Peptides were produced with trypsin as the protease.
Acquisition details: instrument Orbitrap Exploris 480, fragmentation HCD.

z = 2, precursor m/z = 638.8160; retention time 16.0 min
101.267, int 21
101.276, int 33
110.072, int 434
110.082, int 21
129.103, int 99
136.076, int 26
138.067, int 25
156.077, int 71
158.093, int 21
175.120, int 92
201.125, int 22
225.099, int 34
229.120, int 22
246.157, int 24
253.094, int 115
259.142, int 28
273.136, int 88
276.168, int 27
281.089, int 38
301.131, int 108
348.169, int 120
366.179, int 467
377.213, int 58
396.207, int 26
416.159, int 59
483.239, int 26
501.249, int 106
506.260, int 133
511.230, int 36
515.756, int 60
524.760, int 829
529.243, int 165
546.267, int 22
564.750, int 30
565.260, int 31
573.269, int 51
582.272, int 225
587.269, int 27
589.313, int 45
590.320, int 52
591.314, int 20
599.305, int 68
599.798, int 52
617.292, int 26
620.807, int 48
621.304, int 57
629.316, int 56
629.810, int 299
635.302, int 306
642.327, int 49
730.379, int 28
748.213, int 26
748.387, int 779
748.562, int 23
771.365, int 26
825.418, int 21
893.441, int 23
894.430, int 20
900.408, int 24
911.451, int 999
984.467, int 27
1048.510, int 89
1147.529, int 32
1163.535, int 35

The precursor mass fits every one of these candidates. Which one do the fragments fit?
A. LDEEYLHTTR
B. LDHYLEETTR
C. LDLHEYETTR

The answer is LDHYLEETTR, option B.

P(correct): 99%
Explained peaks: {"H immonium": 110.072, "Y immonium": 136.076, "y1-NH3": 158.093, "y1": 175.120, "a2": 201.125, "internal DH-CO": 225.099, "b2": 229.120, "internal DH": 253.094, "y2-NH3": 259.142, "internal HY-CO": 273.136, "y2": 276.168, "internal HY": 301.131, "b3-H2O": 348.169, "b3": 366.179, "y3": 377.213, "internal DHY": 416.159, "a4": 501.249, "y4": 506.260, "b4-H2O": 511.230, "y8-H2O(2+)": 515.756, "y8(2+)": 524.760, "b4": 529.243, "y9-H2O(2+)": 573.269, "y9(2+)": 582.272, "y5-H2O": 617.292, "parent-H2O(2+)": 629.810, "y5": 635.302, "b5": 642.327, "y6-H2O": 730.379, "y6": 748.387, "b6": 771.365, "y7-H2O": 893.441, "y7-NH3": 894.430, "b7": 900.408, "y7": 911.451, "y8": 1048.510, "y9": 1163.535}